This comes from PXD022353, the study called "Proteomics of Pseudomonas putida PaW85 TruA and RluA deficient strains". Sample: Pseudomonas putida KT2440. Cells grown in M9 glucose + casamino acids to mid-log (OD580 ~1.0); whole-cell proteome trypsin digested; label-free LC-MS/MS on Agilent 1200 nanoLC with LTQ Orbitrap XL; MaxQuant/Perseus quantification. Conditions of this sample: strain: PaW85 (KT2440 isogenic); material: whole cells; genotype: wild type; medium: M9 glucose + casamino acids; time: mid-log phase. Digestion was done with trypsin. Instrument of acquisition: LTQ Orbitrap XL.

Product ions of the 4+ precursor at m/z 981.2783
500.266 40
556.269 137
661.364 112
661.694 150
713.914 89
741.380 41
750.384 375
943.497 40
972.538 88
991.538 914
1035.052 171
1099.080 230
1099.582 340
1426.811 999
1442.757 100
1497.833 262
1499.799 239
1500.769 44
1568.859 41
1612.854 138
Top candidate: LGTEVVASEDRTIAGLLGASPGASTAAPIMLHVLETVFK
Confidence in the match: high, 90%
Mods: none
Formula: C174H289N45O55S
Monoisotopic mass: 3921.0921 Da
Share of listed intensity explained: 95%
Backbone bonds with an ion: 11 of 38
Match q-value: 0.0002
Protein's organism: Pseudomonas putida
Measured neutral mass: 3921.084 Da
Residues whose order the peaks leave open: L1-V5, V6-A14, G18-A19, P21-T25, P28-L31, H32-K39
Fragment annotation: 500.266 = b(5), 661.364 = y(19)^3, 661.694 = y(19)^3 M+1, 713.914 = y(12)^2, 741.380 = b(15)-H2O^2, 750.384 = b(15)^2, 972.538 = y(8), 991.538 = y(19)^2, 1035.052 = y(20)^2, 1099.080 = y(22)^2, 1099.582 = y(22)^2 M+1, 1426.811 = y(12), 1442.757 = b(14), 1497.833 = y(13), 1499.799 = b(15), 1568.859 = y(14), 1612.854 = b(16)